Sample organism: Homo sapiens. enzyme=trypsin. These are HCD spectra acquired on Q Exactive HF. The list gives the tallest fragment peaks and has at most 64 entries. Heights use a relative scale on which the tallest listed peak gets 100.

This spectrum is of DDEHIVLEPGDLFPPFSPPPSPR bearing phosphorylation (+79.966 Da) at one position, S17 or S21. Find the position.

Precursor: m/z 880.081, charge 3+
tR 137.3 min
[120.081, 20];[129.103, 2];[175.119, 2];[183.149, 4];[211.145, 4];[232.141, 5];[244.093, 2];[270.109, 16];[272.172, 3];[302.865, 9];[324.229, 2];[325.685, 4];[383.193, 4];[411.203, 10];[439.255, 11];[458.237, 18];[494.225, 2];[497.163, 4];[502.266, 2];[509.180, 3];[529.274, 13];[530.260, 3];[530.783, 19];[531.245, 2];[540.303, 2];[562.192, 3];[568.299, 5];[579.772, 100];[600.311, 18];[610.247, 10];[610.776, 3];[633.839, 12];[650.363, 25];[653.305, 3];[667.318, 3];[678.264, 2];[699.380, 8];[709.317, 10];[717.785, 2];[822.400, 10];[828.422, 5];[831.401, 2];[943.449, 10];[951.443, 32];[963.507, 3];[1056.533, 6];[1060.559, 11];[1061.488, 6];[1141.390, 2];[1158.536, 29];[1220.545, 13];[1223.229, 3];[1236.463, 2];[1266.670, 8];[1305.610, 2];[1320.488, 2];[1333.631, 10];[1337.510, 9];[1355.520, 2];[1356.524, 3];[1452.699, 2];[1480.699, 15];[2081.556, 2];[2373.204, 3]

Localized to S17: DDEHIVLEPGDLFPPFS(ph)PPPSPR. Supporting ion data: y6++ at 325.685 and y6+ at 650.363. Fit: S17, not S21.

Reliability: secure, 99%
Explained peaks: {"y1+ +R": 175.119, "y2+ +P": 272.172, "y6+": 650.363, "y6++": 325.685, "y9+ +PFS(ph)": 1061.488, "y9++": 531.245, "y10+ +P": 1158.536, "y10++": 579.772, "y11+ +F": 1305.610, "y11++": 653.305, "b4+": 497.163, "b5+ +I": 610.247, "b6+ +V": 709.317, "b7+ +L": 822.400, "b8+ +E": 951.443, "b11+ +PGD": 1220.545, "b11++": 610.776, "b12+ +L": 1333.631, "b12++": 667.318, "b13+ +F": 1480.699, "y9-H3PO4+": 963.507, "y10-H3PO4+": 1060.559, "y10-H3PO4++": 530.783, "a13+": 1452.699, "internal PGD": 270.109, "internal PGDL": 383.193, "internal VLEP": 439.255, "internal PPFS(ph)": 509.180, "internal PGDLF": 530.260, "imm(F)": 120.081}